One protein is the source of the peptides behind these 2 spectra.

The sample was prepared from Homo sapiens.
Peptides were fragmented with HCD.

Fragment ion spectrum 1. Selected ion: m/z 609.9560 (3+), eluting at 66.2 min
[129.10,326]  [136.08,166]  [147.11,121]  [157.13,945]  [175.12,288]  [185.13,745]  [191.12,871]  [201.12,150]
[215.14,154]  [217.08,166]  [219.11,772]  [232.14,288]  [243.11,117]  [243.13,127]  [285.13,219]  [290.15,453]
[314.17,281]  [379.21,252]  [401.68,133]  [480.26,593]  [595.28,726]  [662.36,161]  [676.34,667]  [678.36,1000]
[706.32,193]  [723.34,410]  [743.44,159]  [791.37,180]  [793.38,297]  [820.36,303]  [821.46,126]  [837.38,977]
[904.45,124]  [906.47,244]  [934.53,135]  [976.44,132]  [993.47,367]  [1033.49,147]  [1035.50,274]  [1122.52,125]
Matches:
#1 AFALDTSEGVNQDTFGR, probability 0.99
Interpreted peaks:
ion	m/z
y1 +R	175.12
y2 +G	232.14
y3 +F	379.21
y4 +T	480.26
y5 +D	595.28
y6 +Q	723.34
y7 +N	837.38
y9 +GV	993.47
y10 +E	1122.52
b2 +AF	219.11
b3 +A	290.15
y6-NH3	706.32
y7-NH3	820.36
y9-NH3	976.44
a2	191.12
AL-CO internal	157.13
AL internal	185.13
DT internal	217.08
NQ internal	243.11

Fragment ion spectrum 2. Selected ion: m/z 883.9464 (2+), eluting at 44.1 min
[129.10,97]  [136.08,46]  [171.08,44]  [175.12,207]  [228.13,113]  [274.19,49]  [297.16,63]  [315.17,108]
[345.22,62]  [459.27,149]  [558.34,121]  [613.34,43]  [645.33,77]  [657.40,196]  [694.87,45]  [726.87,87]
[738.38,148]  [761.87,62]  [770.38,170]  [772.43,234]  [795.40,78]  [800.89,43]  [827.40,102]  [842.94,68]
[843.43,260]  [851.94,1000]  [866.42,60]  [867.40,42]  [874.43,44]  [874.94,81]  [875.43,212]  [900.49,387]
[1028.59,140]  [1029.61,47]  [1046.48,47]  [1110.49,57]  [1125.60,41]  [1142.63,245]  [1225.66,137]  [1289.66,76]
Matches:
#1 LNSYM(ox)NKQDVVNAVR, probability 0.99
Interpreted peaks:
ion	m/z
y1 +R	175.12
y2 +V	274.19
y3 +A	345.22
y4 +N	459.27
y5 +V	558.34
y6 +V	657.40
y7 +D	772.43
y8 +Q	900.49
y9 +K	1028.59
y10 +N	1142.63
y11 +M(ox)	1289.66
y11++	645.33
y12++ +Y	726.87
y13++ +S	770.38
y14++ +N	827.40
b2 +LN	228.13
b3 +S	315.17
b7	867.40
b9 +QD	1110.49
y10-NH3	1125.60
y11-CH4SO	1225.66
y12-CH4SO++	694.87
y13-CH4SO++	738.38
y13-NH3++	761.87
y14-CH4SO++	795.40
b3-H2O	297.16
b9-CH4SO	1046.48
precursor-CH4SO++	851.94
precursor-H2O++	874.94
precursor-NH3++	875.43
imm(Y)	136.08

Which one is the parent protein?
Collagen alpha-3(VI) chain (COL6A3, P12111).